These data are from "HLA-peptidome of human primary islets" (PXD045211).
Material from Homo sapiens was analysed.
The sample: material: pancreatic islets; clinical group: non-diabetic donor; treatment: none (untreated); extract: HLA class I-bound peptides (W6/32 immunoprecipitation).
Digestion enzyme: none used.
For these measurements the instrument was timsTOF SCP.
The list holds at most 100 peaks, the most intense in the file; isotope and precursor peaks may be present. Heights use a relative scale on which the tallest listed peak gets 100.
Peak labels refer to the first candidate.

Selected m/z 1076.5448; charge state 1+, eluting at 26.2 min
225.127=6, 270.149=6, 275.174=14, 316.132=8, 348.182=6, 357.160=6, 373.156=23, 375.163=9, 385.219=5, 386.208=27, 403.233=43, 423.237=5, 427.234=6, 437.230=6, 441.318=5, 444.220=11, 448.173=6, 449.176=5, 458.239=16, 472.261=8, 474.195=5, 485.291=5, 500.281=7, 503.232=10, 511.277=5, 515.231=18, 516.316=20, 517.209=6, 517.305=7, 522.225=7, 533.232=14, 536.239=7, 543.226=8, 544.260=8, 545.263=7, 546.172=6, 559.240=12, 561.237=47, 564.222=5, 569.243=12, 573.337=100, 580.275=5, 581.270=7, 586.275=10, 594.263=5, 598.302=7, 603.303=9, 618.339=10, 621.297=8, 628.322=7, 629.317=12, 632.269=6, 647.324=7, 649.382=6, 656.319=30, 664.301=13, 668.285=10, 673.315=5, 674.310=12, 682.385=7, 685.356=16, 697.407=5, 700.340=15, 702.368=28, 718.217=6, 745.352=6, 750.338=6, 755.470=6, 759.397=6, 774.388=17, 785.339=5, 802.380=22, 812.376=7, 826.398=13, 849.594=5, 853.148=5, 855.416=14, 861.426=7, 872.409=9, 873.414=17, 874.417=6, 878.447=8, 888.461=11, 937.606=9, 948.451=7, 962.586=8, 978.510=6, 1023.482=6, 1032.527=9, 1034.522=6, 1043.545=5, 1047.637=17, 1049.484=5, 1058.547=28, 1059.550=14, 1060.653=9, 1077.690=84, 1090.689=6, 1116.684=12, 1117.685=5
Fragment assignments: 275.174 (y3), 403.233 (y4), 516.316 (y5), 573.337 (y6), 702.368 (y7), 888.461 (y8), 375.163 (b3), 561.237 (b5), 674.310 (b6), 802.380 (b7), 873.414 (b8), 385.219 (y4-18), 685.356 (y7-17), 543.226 (b5-18), 656.319 (b6-18), 785.339 (b7-17), 855.416 (b8-18), 533.232 (a5), 774.388 (a7), 1058.547 (prec-18), 373.156 (internal WEG), 474.195 (internal TWEG), 874.417 (b8 M+1), 1059.550 (prec-18 M+1)
Candidate sequences:
1. STWEGIQAGK [99%]
Mass error: +7.2 ppm | Bonds covered: 7 of 9 | From protein: Transaldolase (TALDO1, P37837) | Taxon: Homo sapiens | Observed mass: 1075.538 Da